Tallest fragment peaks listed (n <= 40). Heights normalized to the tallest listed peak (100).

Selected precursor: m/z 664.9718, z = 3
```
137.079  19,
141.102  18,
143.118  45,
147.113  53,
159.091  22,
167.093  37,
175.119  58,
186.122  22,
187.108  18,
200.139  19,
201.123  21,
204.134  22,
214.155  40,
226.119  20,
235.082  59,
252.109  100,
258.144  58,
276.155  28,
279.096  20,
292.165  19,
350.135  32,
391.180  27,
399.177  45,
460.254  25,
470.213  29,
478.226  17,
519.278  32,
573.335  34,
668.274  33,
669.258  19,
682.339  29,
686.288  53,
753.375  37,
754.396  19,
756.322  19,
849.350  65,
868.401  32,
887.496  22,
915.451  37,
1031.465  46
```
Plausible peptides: {"NHFASEYIYN(deam)AYKDEK": 0.99}
Monoisotopic mass: 1991.8901 Da
Precursor mass error: +1.7 ppm
Share of listed intensity explained: 62%
From protein: Bifunctional aldehyde-alcohol dehydrogenase AdhE (adhE, P0A9Q8)
Residues: 69-84
Species: Escherichia coli
Observed mass: 1991.894 Da
Order not fixed by the main ion series: N1-H2, S5-E6
Identified fragments: 147.113 = y1 +K; 276.155 = y2 +E; 391.180 = y3 +D; 519.278 = y4 +K; 682.339 = y5 +Y; 753.375 = y6 +A; 868.401 = y7 +N(deam); 1031.465 = y8 +Y; 252.109 = b2 +NH; 399.177 = b3 +F; 470.213 = b4 +A; 686.288 = b6 +SE; 849.350 = b7 +Y; 258.144 = y2-18; 235.082 = b2-17; 668.274 = b6-18; 669.258 = b6-17; 279.096 = YN(deam) internal; 292.165 = YK internal; 350.135 = YN(deam)A internal; 478.226 = N(deam)AYK internal

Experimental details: Material from Escherichia coli was analysed. Digestion enzyme: trypsin. Mass spectrometer Q Exactive, fragmentation HCD.